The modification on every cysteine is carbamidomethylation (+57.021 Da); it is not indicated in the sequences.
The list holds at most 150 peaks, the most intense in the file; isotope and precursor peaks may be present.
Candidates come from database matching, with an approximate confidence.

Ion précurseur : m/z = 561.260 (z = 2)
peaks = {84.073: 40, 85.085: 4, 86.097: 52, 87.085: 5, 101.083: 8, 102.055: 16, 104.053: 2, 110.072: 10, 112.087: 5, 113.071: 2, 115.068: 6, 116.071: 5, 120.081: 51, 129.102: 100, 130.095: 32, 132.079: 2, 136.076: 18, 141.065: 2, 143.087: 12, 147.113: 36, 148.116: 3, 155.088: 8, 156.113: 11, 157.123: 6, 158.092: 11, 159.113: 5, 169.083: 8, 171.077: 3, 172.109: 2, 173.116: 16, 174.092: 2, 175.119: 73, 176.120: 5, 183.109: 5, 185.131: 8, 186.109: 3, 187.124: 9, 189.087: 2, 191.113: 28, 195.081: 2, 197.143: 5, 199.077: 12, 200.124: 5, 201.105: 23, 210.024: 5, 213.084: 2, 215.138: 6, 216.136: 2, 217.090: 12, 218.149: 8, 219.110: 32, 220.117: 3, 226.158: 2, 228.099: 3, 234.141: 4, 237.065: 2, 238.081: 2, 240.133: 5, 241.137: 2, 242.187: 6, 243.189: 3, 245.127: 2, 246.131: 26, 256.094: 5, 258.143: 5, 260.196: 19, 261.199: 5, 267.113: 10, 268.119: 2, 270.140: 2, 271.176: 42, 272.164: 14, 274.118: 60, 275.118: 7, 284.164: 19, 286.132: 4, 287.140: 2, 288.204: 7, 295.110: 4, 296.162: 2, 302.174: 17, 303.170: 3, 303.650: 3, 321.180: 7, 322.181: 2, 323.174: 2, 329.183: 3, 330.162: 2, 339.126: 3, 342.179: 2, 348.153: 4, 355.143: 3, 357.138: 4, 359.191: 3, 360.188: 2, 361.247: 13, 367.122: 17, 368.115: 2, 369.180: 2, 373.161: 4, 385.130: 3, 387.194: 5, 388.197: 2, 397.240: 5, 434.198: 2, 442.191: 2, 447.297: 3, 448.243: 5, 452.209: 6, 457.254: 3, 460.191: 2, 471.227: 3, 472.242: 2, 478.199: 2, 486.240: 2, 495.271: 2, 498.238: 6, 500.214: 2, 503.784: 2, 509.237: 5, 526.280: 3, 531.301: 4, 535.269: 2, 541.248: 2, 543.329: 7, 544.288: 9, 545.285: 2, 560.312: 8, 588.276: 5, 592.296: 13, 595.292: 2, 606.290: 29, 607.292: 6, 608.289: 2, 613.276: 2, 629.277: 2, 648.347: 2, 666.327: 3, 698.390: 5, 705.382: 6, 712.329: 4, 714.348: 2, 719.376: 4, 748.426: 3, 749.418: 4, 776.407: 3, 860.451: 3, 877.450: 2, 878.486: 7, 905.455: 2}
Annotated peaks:
  147.11 y_1+ +K
  234.14 y_2+ +S
  321.18 y_3+ +S
  452.21 y_4+ +M
  509.24 y_5+ +G
  606.29 y_6+ +P
  303.65 y_6++
  719.38 y_7+ +L
  360.19 y_7++
  613.28 b_6+
  129.10 y_1-H2O+
  216.14 y_2-H2O+
  303.17 y_3-H2O+
  434.20 y_4-H2O+
  588.28 y_6-H2O+
  256.09 b_3-H2O+
  385.13 b_4-H2O+
  102.06 a_1+
  86.10 immonium L/I
  104.05 immonium M
  148.12 y_1+ M+1
  322.18 y_3+ M+1
  607.29 y_6+ M+1
Sequence: EGSELPGMSSK (0.99)
Theoretical neutral mass: 1120.5070 Da | Intensity explained: 23% | Bond coverage: 7 of 10 | Source protein: Interphotoreceptor matrix proteoglycan 1 (Impg1, Q8R1W8) | Residues: 425-435 | Taxon: Mus musculus

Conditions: Organism: Mus musculus. The sample: strain: C57BL/6J; material: retina; extract: global proteome (no glycan enrichment). Digestion was done with trypsin. MS used: LTQ Orbitrap Velos.